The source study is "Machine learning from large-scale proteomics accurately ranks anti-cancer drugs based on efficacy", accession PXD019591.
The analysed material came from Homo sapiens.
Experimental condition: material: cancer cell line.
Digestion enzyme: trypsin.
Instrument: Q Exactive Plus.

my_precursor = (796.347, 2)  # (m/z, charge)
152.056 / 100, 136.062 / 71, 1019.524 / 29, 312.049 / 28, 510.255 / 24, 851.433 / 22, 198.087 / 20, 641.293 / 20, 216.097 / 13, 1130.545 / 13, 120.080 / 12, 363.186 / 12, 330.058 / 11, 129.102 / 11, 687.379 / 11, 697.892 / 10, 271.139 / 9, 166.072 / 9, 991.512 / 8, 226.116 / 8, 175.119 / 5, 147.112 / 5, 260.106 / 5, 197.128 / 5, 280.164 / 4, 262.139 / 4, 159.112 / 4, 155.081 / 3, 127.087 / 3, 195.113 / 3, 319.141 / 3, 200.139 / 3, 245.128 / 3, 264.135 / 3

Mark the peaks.
147.112	y1 +K
262.139	y2 +D
363.186	y3 +T
510.255	y4 +F
641.293	y5 +M
851.433	y7 +PL
216.097	b3 +GSA
129.102	y1-H2O
1019.524	y9-H3PO4
198.087	b3-H2O
120.080	imm. F

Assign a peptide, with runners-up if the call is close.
{"GSAMQVS[Phospho]PLMFTDK": "very strong"}